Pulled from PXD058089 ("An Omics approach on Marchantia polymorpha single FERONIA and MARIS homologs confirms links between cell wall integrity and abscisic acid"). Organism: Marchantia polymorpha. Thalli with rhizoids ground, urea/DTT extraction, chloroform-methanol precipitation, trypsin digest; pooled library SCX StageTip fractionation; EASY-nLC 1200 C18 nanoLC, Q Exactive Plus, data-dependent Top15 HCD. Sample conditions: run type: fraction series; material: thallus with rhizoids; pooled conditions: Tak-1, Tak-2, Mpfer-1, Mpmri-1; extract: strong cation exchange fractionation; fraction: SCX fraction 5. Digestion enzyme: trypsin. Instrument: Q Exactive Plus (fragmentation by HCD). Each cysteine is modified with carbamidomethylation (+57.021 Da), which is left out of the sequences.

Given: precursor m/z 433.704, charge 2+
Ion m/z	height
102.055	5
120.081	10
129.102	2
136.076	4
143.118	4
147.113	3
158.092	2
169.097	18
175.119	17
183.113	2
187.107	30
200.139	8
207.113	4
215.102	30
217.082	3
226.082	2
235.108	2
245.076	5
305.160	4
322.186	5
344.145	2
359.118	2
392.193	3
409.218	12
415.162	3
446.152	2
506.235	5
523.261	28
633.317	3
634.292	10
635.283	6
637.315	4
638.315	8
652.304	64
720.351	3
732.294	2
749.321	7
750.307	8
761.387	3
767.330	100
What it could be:
  VDENSFR | almost certain
Elemental formula: C36H55N11O14
Monoisotopic mass: 865.3930 Da
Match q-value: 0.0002
Protein: Uncharacterized protein (AXG93_2953s1130, A0A176WNT8)
Protein positions: 103-109
Taxon: Marchantia polymorpha
Observed mass: 865.393 Da
Identified fragments: immonium E at 102.055, immonium F at 120.081, y1-NH3 at 158.092, y1 at 175.119, a2 at 187.107, int. SF-CO at 207.113, b2 at 215.102, int. DE-CO at 217.082, int. SF at 235.108, int. DE at 245.076, y2-NH3 at 305.160, y2 at 322.186, b3 at 344.145, int. DEN at 359.118, y3-NH3 at 392.193, y3 at 409.218, int. DENS at 446.152, y4-NH3 at 506.235, y4 at 523.261, y5-H2O at 634.292, y5-NH3 at 635.283, y5 at 652.304, y6-H2O at 749.321, y6-NH3 at 750.307, y6 at 767.330